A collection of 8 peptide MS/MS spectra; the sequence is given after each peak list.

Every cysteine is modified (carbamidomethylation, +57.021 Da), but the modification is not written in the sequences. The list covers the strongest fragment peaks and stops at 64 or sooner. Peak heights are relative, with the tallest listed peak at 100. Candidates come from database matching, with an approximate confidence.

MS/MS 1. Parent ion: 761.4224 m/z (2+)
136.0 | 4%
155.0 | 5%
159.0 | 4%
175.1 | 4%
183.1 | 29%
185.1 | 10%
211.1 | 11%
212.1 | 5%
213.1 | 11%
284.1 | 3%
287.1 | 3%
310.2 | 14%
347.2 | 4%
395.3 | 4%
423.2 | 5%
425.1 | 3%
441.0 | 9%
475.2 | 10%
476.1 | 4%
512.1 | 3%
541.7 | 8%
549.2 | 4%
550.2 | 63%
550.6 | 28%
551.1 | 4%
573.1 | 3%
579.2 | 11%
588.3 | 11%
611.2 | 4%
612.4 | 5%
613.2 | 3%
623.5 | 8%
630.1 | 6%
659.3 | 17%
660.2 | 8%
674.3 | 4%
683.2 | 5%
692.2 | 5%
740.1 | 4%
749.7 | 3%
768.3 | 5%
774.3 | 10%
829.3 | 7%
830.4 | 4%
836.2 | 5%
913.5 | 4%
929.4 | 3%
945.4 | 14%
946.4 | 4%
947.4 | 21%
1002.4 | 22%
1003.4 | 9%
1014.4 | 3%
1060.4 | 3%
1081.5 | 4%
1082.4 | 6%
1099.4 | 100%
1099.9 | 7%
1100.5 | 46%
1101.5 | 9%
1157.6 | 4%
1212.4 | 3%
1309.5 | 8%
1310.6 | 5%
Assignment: VLPIPGGNDAISNVR
Assignment confidence: 99%
Formula: C66H112N20O21 | Protein: Aspartate--tRNA(Asp/Asn) ligase (aspS, Q112K0) | Organism: Trichodesmium erythraeum | Measured neutral mass: 1520.830 Da
Fragment matches:
136.0 | 4% <?>
155.0 | 5% <?>
159.0 | 4% <?>
175.1 | 4% <y1+>
183.1 | 29% <?>
185.1 | 10% <a2+>
211.1 | 11% <?>
212.1 | 5% <?>
213.1 | 11% <b2+>
284.1 | 3% <?>
287.1 | 3% <?>
310.2 | 14% <b3+>
347.2 | 4% <?>
395.3 | 4% <a4+>
423.2 | 5% <b4+>
425.1 | 3% <?>
441.0 | 9% <?>
475.2 | 10% <y4+>
476.1 | 4% <y4+ iso1>
512.1 | 3% <?>
541.7 | 8% <?>
549.2 | 4% <?>
550.2 | 63% <y11++>
550.6 | 28% <?>
551.1 | 4% <?>
573.1 | 3% <?>
579.2 | 11% <?>
588.3 | 11% <y5+>
611.2 | 4% <?>
612.4 | 5% <?>
613.2 | 3% <?>
623.5 | 8% <?>
630.1 | 6% <?>
659.3 | 17% <y6+>
660.2 | 8% <y6+ iso1>
674.3 | 4% <?>
683.2 | 5% <?>
692.2 | 5% <?>
740.1 | 4% <?>
749.7 | 3% <?>
768.3 | 5% <?>
774.3 | 10% <y7+>
829.3 | 7% <?>
830.4 | 4% <?>
836.2 | 5% <?>
913.5 | 4% <?>
929.4 | 3% <?>
945.4 | 14% <y9+>
946.4 | 4% <y9+ iso1>
947.4 | 21% <?>
1002.4 | 22% <y10+>
1003.4 | 9% <y10+ iso1>
1014.4 | 3% <?>
1060.4 | 3% <?>
1081.5 | 4% <y11-H2O+>
1082.4 | 6% <y11-NH3+>
1099.4 | 100% <y11+>
1099.9 | 7% <?>
1100.5 | 46% <?>
1101.5 | 9% <?>
1157.6 | 4% <?>
1212.4 | 3% <?>
1309.5 | 8% <y13+>
1310.6 | 5% <y13+ iso1>

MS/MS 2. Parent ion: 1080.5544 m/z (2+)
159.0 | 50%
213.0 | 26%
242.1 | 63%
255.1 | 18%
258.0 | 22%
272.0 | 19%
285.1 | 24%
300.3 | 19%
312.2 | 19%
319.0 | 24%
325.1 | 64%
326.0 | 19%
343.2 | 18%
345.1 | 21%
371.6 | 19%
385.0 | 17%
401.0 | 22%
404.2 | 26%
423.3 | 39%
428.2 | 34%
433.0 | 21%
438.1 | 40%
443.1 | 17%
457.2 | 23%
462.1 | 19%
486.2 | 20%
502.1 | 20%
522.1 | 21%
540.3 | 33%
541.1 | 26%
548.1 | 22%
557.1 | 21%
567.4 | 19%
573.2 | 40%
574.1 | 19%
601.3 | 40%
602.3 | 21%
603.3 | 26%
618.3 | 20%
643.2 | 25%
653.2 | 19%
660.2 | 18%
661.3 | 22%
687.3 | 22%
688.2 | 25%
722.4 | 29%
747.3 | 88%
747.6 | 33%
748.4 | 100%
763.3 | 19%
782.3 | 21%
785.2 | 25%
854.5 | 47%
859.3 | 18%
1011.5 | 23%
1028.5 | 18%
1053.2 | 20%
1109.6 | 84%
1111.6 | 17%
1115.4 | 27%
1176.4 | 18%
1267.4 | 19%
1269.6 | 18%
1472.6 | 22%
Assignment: GLAWLFFGCPYTPNILYK
Assignment confidence: 90%
Formula: C107H150N22O24S | Protein: Ferredoxin--NADP reductase (Tery_3658, Q10YF4) | Organism: Trichodesmium erythraeum | Measured neutral mass: 2159.094 Da
Fragment matches:
159.0 | 50% <immonium W>
213.0 | 26% <?>
242.1 | 63% <b3+>
255.1 | 18% <?>
258.0 | 22% <?>
272.0 | 19% <?>
285.1 | 24% <?>
300.3 | 19% <?>
312.2 | 19% <?>
319.0 | 24% <?>
325.1 | 64% <?>
326.0 | 19% <?>
343.2 | 18% <?>
345.1 | 21% <?>
371.6 | 19% <?>
385.0 | 17% <?>
401.0 | 22% <?>
404.2 | 26% <?>
423.3 | 39% <y3+>
428.2 | 34% <b4+>
433.0 | 21% <?>
438.1 | 40% <?>
443.1 | 17% <?>
457.2 | 23% <?>
462.1 | 19% <?>
486.2 | 20% <?>
502.1 | 20% <?>
522.1 | 21% <?>
540.3 | 33% <?>
541.1 | 26% <?>
548.1 | 22% <?>
557.1 | 21% <?>
567.4 | 19% <?>
573.2 | 40% <?>
574.1 | 19% <?>
601.3 | 40% <?>
602.3 | 21% <?>
603.3 | 26% <?>
618.3 | 20% <?>
643.2 | 25% <?>
653.2 | 19% <?>
660.2 | 18% <?>
661.3 | 22% <?>
687.3 | 22% <?>
688.2 | 25% <b6+>
722.4 | 29% <?>
747.3 | 88% <y6+>
747.6 | 33% <?>
748.4 | 100% <?>
763.3 | 19% <?>
782.3 | 21% <?>
785.2 | 25% <?>
854.5 | 47% <?>
859.3 | 18% <?>
1011.5 | 23% <y8+>
1028.5 | 18% <?>
1053.2 | 20% <?>
1109.6 | 84% <?>
1111.6 | 17% <?>
1115.4 | 27% <?>
1176.4 | 18% <?>
1267.4 | 19% <?>
1269.6 | 18% <?>
1472.6 | 22% <y12+>

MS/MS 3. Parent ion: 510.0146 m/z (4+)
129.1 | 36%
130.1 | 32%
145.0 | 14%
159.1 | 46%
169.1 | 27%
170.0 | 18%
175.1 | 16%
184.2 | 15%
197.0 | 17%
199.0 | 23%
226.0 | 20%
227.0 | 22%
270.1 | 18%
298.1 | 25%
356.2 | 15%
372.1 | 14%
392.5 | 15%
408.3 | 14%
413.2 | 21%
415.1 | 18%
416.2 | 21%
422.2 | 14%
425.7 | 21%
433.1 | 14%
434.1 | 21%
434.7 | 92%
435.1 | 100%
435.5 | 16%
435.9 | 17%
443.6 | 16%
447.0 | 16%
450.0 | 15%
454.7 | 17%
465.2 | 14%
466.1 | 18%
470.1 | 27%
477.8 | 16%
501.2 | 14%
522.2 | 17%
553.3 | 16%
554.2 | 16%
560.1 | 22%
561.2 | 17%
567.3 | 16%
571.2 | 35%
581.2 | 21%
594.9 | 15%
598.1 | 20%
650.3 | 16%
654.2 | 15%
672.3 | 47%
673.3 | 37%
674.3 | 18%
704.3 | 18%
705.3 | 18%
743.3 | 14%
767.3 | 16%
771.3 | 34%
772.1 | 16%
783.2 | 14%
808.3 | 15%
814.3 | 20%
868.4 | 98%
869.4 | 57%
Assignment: GSWKPEENQLPVTHSSIK
Assignment confidence: 90%
Formula: C90H141N25O29 | Protein: Anti-sigma factor antagonist (Tery_1523, Q115L7) | Organism: Trichodesmium erythraeum | Measured neutral mass: 2036.029 Da
Fragment matches:
129.1 | 36% <y1-H2O+>
130.1 | 32% <?>
145.0 | 14% <b2+>
159.1 | 46% <immonium W>
169.1 | 27% <?>
170.0 | 18% <?>
175.1 | 16% <?>
184.2 | 15% <?>
197.0 | 17% <?>
199.0 | 23% <?>
226.0 | 20% <?>
227.0 | 22% <?>
270.1 | 18% <?>
298.1 | 25% <?>
356.2 | 15% <?>
372.1 | 14% <?>
392.5 | 15% <?>
408.3 | 14% <?>
413.2 | 21% <?>
415.1 | 18% <?>
416.2 | 21% <?>
422.2 | 14% <?>
425.7 | 21% <?>
433.1 | 14% <?>
434.1 | 21% <y4+>
434.7 | 92% <?>
435.1 | 100% <y8++>
435.5 | 16% <?>
435.9 | 17% <?>
443.6 | 16% <?>
447.0 | 16% <?>
450.0 | 15% <?>
454.7 | 17% <?>
465.2 | 14% <?>
466.1 | 18% <?>
470.1 | 27% <?>
477.8 | 16% <?>
501.2 | 14% <?>
522.2 | 17% <?>
553.3 | 16% <y5-H2O+>
554.2 | 16% <y5-NH3+>
560.1 | 22% <?>
561.2 | 17% <?>
567.3 | 16% <?>
571.2 | 35% <y5+>
581.2 | 21% <?>
594.9 | 15% <?>
598.1 | 20% <?>
650.3 | 16% <?>
654.2 | 15% <y6-H2O+>
672.3 | 47% <y6+>
673.3 | 37% <?>
674.3 | 18% <?>
704.3 | 18% <?>
705.3 | 18% <?>
743.3 | 14% <?>
767.3 | 16% <?>
771.3 | 34% <y7+>
772.1 | 16% <y7+ iso1>
783.2 | 14% <?>
808.3 | 15% <?>
814.3 | 20% <b7+>
868.4 | 98% <y8+>
869.4 | 57% <y8+ iso1>

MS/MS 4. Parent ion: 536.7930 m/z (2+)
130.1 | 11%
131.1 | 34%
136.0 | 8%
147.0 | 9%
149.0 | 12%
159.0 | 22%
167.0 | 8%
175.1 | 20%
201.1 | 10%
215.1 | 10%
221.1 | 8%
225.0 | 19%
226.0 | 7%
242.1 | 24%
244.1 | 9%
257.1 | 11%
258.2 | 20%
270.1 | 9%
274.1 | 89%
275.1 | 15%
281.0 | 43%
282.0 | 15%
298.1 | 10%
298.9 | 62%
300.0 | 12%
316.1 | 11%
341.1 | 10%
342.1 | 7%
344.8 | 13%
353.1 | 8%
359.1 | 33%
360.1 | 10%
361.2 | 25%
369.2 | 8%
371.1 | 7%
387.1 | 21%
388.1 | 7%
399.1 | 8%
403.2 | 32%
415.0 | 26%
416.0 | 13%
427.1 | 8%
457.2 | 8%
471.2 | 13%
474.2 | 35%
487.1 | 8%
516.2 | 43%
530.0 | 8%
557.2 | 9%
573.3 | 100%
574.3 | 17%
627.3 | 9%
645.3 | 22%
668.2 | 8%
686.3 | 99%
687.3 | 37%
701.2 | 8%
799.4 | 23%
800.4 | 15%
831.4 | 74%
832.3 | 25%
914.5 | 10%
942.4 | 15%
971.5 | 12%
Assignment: IQWELGAQK
Assignment confidence: 99%
Formula: C49H77N13O14 | Protein: Beta-ketoacyl-[acyl-carrier-protein] synthase III (fabH, Q114K0) | Organism: Trichodesmium erythraeum | Measured neutral mass: 1071.571 Da
Fragment matches:
130.1 | 11% <?>
131.1 | 34% <?>
136.0 | 8% <?>
147.0 | 9% <y1+>
149.0 | 12% <?>
159.0 | 22% <immonium W>
167.0 | 8% <?>
175.1 | 20% <?>
201.1 | 10% <?>
215.1 | 10% <?>
221.1 | 8% <?>
225.0 | 19% <b2-NH3+>
226.0 | 7% <?>
242.1 | 24% <b2+>
244.1 | 9% <?>
257.1 | 11% <y2-H2O+>
258.2 | 20% <?>
270.1 | 9% <?>
274.1 | 89% <?>
275.1 | 15% <?>
281.0 | 43% <?>
282.0 | 15% <?>
298.1 | 10% <?>
298.9 | 62% <?>
300.0 | 12% <?>
316.1 | 11% <?>
341.1 | 10% <?>
342.1 | 7% <?>
344.8 | 13% <?>
353.1 | 8% <?>
359.1 | 33% <?>
360.1 | 10% <?>
361.2 | 25% <?>
369.2 | 8% <?>
371.1 | 7% <?>
387.1 | 21% <?>
388.1 | 7% <?>
399.1 | 8% <?>
403.2 | 32% <y4+>
415.0 | 26% <?>
416.0 | 13% <?>
427.1 | 8% <?>
457.2 | 8% <?>
471.2 | 13% <?>
474.2 | 35% <?>
487.1 | 8% <?>
516.2 | 43% <y5+>
530.0 | 8% <?>
557.2 | 9% <b4+>
573.3 | 100% <?>
574.3 | 17% <?>
627.3 | 9% <y6-H2O+>
645.3 | 22% <y6+>
668.2 | 8% <?>
686.3 | 99% <?>
687.3 | 37% <?>
701.2 | 8% <?>
799.4 | 23% <?>
800.4 | 15% <?>
831.4 | 74% <y7+>
832.3 | 25% <y7+ iso1>
914.5 | 10% <?>
942.4 | 15% <?>
971.5 | 12% <?>

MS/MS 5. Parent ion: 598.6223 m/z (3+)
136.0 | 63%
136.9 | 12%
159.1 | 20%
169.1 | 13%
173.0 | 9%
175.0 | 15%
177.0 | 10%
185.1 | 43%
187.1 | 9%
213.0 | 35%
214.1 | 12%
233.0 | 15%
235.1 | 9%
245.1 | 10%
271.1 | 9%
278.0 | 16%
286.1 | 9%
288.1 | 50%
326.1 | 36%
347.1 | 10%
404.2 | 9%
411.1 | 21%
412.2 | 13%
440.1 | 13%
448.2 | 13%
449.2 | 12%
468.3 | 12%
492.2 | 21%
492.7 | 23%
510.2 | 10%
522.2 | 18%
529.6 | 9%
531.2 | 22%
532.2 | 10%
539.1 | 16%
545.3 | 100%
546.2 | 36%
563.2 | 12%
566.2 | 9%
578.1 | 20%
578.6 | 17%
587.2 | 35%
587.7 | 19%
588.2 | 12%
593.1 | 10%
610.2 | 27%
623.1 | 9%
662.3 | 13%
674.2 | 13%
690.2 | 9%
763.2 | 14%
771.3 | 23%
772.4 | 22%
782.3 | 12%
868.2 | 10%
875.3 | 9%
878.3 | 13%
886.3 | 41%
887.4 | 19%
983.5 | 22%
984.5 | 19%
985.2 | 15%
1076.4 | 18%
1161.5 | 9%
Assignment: GGYFPVPPTDTMQDLR
Assignment confidence: 99%
Formula: C80H120N20O25S | Measured neutral mass: 1792.845 Da
Fragment matches:
136.0 | 63% <immonium Y>
136.9 | 12% <?>
159.1 | 20% <?>
169.1 | 13% <?>
173.0 | 9% <?>
175.0 | 15% <y1+>
177.0 | 10% <?>
185.1 | 43% <?>
187.1 | 9% <?>
213.0 | 35% <b4++>
214.1 | 12% <?>
233.0 | 15% <?>
235.1 | 9% <?>
245.1 | 10% <?>
271.1 | 9% <y2-NH3+>
278.0 | 16% <b3+>
286.1 | 9% <?>
288.1 | 50% <y2+>
326.1 | 36% <?>
347.1 | 10% <?>
404.2 | 9% <?>
411.1 | 21% <?>
412.2 | 13% <?>
440.1 | 13% <?>
448.2 | 13% <?>
449.2 | 12% <?>
468.3 | 12% <?>
492.2 | 21% <?>
492.7 | 23% <?>
510.2 | 10% <?>
522.2 | 18% <b5+>
529.6 | 9% <?>
531.2 | 22% <y4+>
532.2 | 10% <y4+ iso1>
539.1 | 16% <y9++>
545.3 | 100% <?>
546.2 | 36% <?>
563.2 | 12% <?>
566.2 | 9% <?>
578.1 | 20% <?>
578.6 | 17% <?>
587.2 | 35% <y10++>
587.7 | 19% <?>
588.2 | 12% <?>
593.1 | 10% <?>
610.2 | 27% <?>
623.1 | 9% <?>
662.3 | 13% <y5+>
674.2 | 13% <?>
690.2 | 9% <?>
763.2 | 14% <y6+>
771.3 | 23% <?>
772.4 | 22% <?>
782.3 | 12% <?>
868.2 | 10% <?>
875.3 | 9% <?>
878.3 | 13% <y7+>
886.3 | 41% <?>
887.4 | 19% <?>
983.5 | 22% <?>
984.5 | 19% <?>
985.2 | 15% <?>
1076.4 | 18% <y9+>
1161.5 | 9% <?>

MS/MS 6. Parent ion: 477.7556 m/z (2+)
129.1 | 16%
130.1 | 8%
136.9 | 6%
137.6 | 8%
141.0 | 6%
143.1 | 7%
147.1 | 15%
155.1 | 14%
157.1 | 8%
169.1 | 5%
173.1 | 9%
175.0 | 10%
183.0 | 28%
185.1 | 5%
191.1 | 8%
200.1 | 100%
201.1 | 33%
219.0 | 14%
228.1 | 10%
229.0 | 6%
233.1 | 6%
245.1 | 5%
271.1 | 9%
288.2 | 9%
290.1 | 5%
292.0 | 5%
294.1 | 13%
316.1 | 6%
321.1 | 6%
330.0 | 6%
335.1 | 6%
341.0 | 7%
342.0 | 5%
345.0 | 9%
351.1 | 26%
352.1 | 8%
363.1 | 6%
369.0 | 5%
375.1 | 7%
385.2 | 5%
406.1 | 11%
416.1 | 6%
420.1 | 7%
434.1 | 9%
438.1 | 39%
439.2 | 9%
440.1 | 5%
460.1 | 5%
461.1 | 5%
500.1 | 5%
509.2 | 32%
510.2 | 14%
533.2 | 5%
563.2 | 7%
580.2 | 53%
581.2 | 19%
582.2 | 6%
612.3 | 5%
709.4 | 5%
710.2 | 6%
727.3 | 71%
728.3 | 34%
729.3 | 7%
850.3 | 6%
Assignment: NLFAASGFK
Assignment confidence: 99%
Formula: C45H67N11O12 | Protein: Hydroxyneurosporene-O-methyltransferase (Tery_2966, Q110F0) | Organism: Trichodesmium erythraeum | Measured neutral mass: 953.497 Da
Fragment matches:
129.1 | 16% <y1-H2O+>
130.1 | 8% <?>
136.9 | 6% <?>
137.6 | 8% <?>
141.0 | 6% <?>
143.1 | 7% <?>
147.1 | 15% <y1+>
155.1 | 14% <?>
157.1 | 8% <?>
169.1 | 5% <?>
173.1 | 9% <?>
175.0 | 10% <?>
183.0 | 28% <?>
185.1 | 5% <?>
191.1 | 8% <?>
200.1 | 100% <a2+>
201.1 | 33% <?>
219.0 | 14% <?>
228.1 | 10% <b2+>
229.0 | 6% <?>
233.1 | 6% <?>
245.1 | 5% <?>
271.1 | 9% <?>
288.2 | 9% <?>
290.1 | 5% <?>
292.0 | 5% <?>
294.1 | 13% <y2+>
316.1 | 6% <?>
321.1 | 6% <?>
330.0 | 6% <?>
335.1 | 6% <?>
341.0 | 7% <?>
342.0 | 5% <?>
345.0 | 9% <?>
351.1 | 26% <y3+>
352.1 | 8% <y3+ iso1>
363.1 | 6% <?>
369.0 | 5% <?>
375.1 | 7% <b3+>
385.2 | 5% <?>
406.1 | 11% <?>
416.1 | 6% <?>
420.1 | 7% <y4-H2O+>
434.1 | 9% <?>
438.1 | 39% <y4+>
439.2 | 9% <y4+ iso1>
440.1 | 5% <?>
460.1 | 5% <?>
461.1 | 5% <?>
500.1 | 5% <b5-NH3+>
509.2 | 32% <y5+>
510.2 | 14% <y5+ iso1>
533.2 | 5% <?>
563.2 | 7% <y6-NH3+>
580.2 | 53% <y6+>
581.2 | 19% <y6+ iso1>
582.2 | 6% <?>
612.3 | 5% <?>
709.4 | 5% <?>
710.2 | 6% <?>
727.3 | 71% <y7+>
728.3 | 34% <y7+ iso1>
729.3 | 7% <?>
850.3 | 6% <?>

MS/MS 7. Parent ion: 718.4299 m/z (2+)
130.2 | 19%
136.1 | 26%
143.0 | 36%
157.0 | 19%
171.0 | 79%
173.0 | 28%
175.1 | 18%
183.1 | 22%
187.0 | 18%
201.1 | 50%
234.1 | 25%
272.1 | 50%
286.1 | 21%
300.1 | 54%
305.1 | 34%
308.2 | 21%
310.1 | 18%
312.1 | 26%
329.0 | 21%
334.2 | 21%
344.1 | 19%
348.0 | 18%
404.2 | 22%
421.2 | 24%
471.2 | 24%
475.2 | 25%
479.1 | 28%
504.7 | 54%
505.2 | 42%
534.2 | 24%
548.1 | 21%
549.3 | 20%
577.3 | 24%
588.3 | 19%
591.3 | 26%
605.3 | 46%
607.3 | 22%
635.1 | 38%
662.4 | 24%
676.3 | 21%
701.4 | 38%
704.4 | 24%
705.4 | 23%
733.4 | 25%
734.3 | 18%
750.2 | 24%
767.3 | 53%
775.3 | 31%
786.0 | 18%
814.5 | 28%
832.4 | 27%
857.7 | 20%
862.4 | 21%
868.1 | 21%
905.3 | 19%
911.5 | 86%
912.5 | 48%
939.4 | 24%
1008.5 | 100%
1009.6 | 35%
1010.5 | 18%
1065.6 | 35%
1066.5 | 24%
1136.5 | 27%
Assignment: VAEAGPPILLAVASK
Assignment confidence: 99%
Formula: C66H114N16O19 | Protein: FeMo cofactor biosynthesis protein NifB (Tery_4133, Q10X83) | Organism: Trichodesmium erythraeum | Measured neutral mass: 1434.845 Da
Fragment matches:
130.2 | 19% <?>
136.1 | 26% <?>
143.0 | 36% <a2+>
157.0 | 19% <?>
171.0 | 79% <b2+>
173.0 | 28% <?>
175.1 | 18% <?>
183.1 | 22% <?>
187.0 | 18% <?>
201.1 | 50% <?>
234.1 | 25% <y2+>
272.1 | 50% <a3+>
286.1 | 21% <?>
300.1 | 54% <b3+>
305.1 | 34% <y3+>
308.2 | 21% <?>
310.1 | 18% <?>
312.1 | 26% <?>
329.0 | 21% <?>
334.2 | 21% <?>
344.1 | 19% <?>
348.0 | 18% <?>
404.2 | 22% <y4+>
421.2 | 24% <?>
471.2 | 24% <?>
475.2 | 25% <y5+>
479.1 | 28% <?>
504.7 | 54% <y10++>
505.2 | 42% <?>
534.2 | 24% <?>
548.1 | 21% <?>
549.3 | 20% <?>
577.3 | 24% <?>
588.3 | 19% <y6+>
591.3 | 26% <?>
605.3 | 46% <?>
607.3 | 22% <?>
635.1 | 38% <?>
662.4 | 24% <?>
676.3 | 21% <?>
701.4 | 38% <y7+>
704.4 | 24% <?>
705.4 | 23% <?>
733.4 | 25% <?>
734.3 | 18% <?>
750.2 | 24% <?>
767.3 | 53% <?>
775.3 | 31% <?>
786.0 | 18% <?>
814.5 | 28% <y8+>
832.4 | 27% <?>
857.7 | 20% <?>
862.4 | 21% <?>
868.1 | 21% <?>
905.3 | 19% <?>
911.5 | 86% <y9+>
912.5 | 48% <y9+ iso1>
939.4 | 24% <?>
1008.5 | 100% <y10+>
1009.6 | 35% <y10+ iso1>
1010.5 | 18% <?>
1065.6 | 35% <y11+>
1066.5 | 24% <y11+ iso1>
1136.5 | 27% <y12+>

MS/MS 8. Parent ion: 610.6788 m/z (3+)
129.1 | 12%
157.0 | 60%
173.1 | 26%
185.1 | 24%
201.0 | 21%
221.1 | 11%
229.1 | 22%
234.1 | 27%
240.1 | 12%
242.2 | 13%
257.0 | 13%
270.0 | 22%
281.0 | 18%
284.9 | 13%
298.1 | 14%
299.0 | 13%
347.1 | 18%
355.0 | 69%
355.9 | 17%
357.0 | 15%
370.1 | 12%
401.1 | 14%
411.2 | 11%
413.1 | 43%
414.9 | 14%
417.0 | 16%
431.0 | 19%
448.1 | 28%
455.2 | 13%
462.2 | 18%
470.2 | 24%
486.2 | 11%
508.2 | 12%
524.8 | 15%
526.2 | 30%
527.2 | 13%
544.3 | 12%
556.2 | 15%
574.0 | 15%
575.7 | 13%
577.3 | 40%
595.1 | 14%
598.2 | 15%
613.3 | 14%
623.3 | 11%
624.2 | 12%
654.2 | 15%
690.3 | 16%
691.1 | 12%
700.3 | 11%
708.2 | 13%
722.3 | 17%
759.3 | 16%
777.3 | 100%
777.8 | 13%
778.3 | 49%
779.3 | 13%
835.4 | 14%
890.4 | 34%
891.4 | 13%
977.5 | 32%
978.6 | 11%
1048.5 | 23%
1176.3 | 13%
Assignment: ALLDLQQASISLETLSK
Assignment confidence: 99%
Formula: C80H140N20O28 | Protein: Spermatogenesis-associated protein 20-like TRX domain-containing protein (Tery_0863, Q117Q5) | Organism: Trichodesmium erythraeum | Measured neutral mass: 1829.015 Da
Fragment matches:
129.1 | 12% <?>
157.0 | 60% <a2+>
173.1 | 26% <?>
185.1 | 24% <b2+>
201.0 | 21% <?>
221.1 | 11% <?>
229.1 | 22% <?>
234.1 | 27% <y2+>
240.1 | 12% <?>
242.2 | 13% <?>
257.0 | 13% <?>
270.0 | 22% <?>
281.0 | 18% <?>
284.9 | 13% <?>
298.1 | 14% <b3+>
299.0 | 13% <?>
347.1 | 18% <y3+>
355.0 | 69% <?>
355.9 | 17% <?>
357.0 | 15% <?>
370.1 | 12% <?>
401.1 | 14% <?>
411.2 | 11% <?>
413.1 | 43% <b4+>
414.9 | 14% <?>
417.0 | 16% <?>
431.0 | 19% <?>
448.1 | 28% <y4+>
455.2 | 13% <?>
462.2 | 18% <?>
470.2 | 24% <?>
486.2 | 11% <?>
508.2 | 12% <b5-H2O+>
524.8 | 15% <y10++>
526.2 | 30% <b5+>
527.2 | 13% <?>
544.3 | 12% <?>
556.2 | 15% <?>
574.0 | 15% <?>
575.7 | 13% <?>
577.3 | 40% <y5+>
595.1 | 14% <?>
598.2 | 15% <?>
613.3 | 14% <?>
623.3 | 11% <?>
624.2 | 12% <?>
654.2 | 15% <b6+>
690.3 | 16% <y6+>
691.1 | 12% <?>
700.3 | 11% <?>
708.2 | 13% <?>
722.3 | 17% <?>
759.3 | 16% <?>
777.3 | 100% <y7+>
777.8 | 13% <?>
778.3 | 49% <?>
779.3 | 13% <?>
835.4 | 14% <b8-H2O+>
890.4 | 34% <y8+>
891.4 | 13% <y8+ iso1>
977.5 | 32% <y9+>
978.6 | 11% <y9+ iso1>
1048.5 | 23% <y10+>
1176.3 | 13% <?>

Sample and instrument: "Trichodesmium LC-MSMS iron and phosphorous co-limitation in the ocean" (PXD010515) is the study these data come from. This sample is of Trichodesmium erythraeum IMS101 origin. Recorded for this sample: strain: IMS101. Protein digestion was performed with trypsin. Instrument | Orbitrap Fusion. The fragment scans are low resolution (about ±0.5 m/z).